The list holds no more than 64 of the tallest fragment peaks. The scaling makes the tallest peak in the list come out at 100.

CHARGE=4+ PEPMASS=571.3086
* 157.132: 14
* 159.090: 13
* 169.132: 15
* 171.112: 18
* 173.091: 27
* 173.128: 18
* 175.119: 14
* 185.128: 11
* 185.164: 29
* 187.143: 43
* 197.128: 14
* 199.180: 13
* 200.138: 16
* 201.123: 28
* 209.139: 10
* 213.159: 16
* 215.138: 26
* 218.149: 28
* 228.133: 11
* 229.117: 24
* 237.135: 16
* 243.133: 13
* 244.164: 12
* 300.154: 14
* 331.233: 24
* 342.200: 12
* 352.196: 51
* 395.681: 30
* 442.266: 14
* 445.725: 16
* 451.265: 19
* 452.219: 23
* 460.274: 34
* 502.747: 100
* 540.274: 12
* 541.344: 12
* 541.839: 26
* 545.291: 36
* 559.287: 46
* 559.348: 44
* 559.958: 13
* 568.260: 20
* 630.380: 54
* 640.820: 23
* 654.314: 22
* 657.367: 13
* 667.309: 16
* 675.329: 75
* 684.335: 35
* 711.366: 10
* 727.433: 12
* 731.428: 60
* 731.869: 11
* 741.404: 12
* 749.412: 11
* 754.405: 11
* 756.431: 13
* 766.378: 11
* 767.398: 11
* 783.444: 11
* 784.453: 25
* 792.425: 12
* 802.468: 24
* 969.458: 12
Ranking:
#1 TLHVGSASHNIYSLATAVELAK 99%
Modifications: none
Precursor mass error: -0.6 ppm
Explained intensity: 68%
Bonds covered: 15 of 21
Stretches of unproven order: T1-L2, G5-H9, A21-K22
Explained peaks: b10++ at 502.747, b13-H2O++ at 675.329, y7 at 731.428, y6 at 630.380, b3 at 352.196, b11++ at 559.287, y5 at 559.348, a2 at 187.143, b13++ at 684.335, y4 at 460.274, y2-NH3 at 201.123, y2 at 218.149, AT internal at 173.091, b2 at 215.138, y8-H2O at 784.453, y3 at 331.233, y8 at 802.468, VE internal at 229.117, b12++ at 640.820, b4 at 451.265, AV internal at 171.112, y2-H2O at 200.138, HV internal at 237.135, b9++ at 445.725, LA-CO internal at 157.132, AVE internal at 300.154, b2-H2O at 197.128, y4-H2O at 442.266, EL internal at 243.133, VEL internal at 342.200, NI internal at 228.133, b15-H2O++ at 767.398, LA internal at 185.128, b14-H2O++ at 731.869, HV-CO internal at 209.139

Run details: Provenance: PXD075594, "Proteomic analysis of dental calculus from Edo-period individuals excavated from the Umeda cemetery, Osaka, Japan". Palaeoproteomic analysis of dental calculus from premodern commoners buried in an urban cemetery, used to identify dietary proteins and assess the accessibility of food items. Calculus from each individual was extracted separately, and EDTA and pellet fractions were analysed by LC-MS/MS alongside bone collagen stable isotope analysis. Experimental condition: organism: Homo sapiens; material: dental calculus (archaeological). Digestion protease: trypsin. Which instrument and fragmentation? Q Exactive Plus and HCD.